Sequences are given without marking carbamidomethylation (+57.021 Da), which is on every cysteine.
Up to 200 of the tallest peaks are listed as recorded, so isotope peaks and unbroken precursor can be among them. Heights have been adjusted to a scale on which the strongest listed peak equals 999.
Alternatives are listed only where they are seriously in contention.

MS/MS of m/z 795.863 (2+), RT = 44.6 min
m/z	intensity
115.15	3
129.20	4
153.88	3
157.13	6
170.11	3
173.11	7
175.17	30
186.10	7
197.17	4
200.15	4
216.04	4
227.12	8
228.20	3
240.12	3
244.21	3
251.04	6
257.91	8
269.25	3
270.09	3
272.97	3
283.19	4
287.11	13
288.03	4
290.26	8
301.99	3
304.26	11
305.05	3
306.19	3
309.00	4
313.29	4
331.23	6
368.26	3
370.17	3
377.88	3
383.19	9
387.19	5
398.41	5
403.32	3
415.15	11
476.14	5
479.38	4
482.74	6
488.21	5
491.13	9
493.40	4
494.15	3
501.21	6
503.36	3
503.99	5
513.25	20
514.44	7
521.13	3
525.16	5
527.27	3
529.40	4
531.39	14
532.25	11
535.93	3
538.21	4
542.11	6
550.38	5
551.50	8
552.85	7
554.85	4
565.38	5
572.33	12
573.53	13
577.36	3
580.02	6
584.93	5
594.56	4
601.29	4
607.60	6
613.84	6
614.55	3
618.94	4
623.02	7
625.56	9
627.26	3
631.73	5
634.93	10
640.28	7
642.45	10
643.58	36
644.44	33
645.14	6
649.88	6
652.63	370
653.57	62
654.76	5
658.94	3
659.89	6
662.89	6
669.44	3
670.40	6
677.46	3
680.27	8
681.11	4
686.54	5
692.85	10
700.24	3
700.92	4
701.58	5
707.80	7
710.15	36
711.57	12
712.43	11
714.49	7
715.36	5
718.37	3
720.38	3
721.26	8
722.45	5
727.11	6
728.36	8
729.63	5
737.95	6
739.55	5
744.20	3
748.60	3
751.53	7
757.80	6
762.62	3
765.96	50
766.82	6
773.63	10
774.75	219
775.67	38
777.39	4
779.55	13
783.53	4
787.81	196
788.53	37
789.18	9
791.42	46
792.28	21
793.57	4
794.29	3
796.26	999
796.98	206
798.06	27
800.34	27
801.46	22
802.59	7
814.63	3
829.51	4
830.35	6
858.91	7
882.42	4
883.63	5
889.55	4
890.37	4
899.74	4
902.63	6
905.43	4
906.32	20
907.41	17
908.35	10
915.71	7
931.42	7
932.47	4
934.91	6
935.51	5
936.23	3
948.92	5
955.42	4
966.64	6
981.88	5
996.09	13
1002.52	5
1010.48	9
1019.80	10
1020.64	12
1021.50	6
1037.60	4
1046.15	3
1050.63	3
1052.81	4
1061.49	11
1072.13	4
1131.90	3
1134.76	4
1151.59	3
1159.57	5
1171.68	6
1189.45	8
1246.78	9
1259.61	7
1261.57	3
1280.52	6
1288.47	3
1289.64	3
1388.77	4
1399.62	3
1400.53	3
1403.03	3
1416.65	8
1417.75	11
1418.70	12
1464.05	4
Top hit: [+43.0058]-EDQRIDMEQVER
Chance of being right: 90%
Other possibilities: nothing close
Elemental formula: C62H103N21O26S; Bonds covered: 8 of 11; Protein match: Serine hydroxymethyltransferase (glyA, A9VYW6); Taxon: Methylorubrum extorquens; Order not fixed by the main ion series: Q3-R4, M7-E8, Q9-V10
Fragment annotation: {"175.17": "y1", "304.26": "y2", "531.39": "y4", "791.42": "y6", "906.32": "y7", "652.63": "y10^2+", "1418.70": "y11", "710.15": "y11^2+", "572.33": "b4", "800.34": "b6", "1416.65": "b11", "287.11": "y2-NH3", "513.25": "y4-H2O", "642.45": "y5-H2O", "787.81": "parent-NH3^2+", "514.44": "y4-H2O isotope", "792.28": "y6 isotope"}

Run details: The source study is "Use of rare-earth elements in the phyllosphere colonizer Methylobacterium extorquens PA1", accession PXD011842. Organism of origin: Methylorubrum extorquens PA1. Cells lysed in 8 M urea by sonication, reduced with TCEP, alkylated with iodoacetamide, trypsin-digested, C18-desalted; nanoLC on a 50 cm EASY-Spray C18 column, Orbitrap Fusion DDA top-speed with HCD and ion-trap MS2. Conditions of this sample: strain: PA1; material: bacterial cells. Protease used: trypsin. Instrument: Orbitrap Fusion, HCD. Fragment m/z values are accurate only to about 0.5.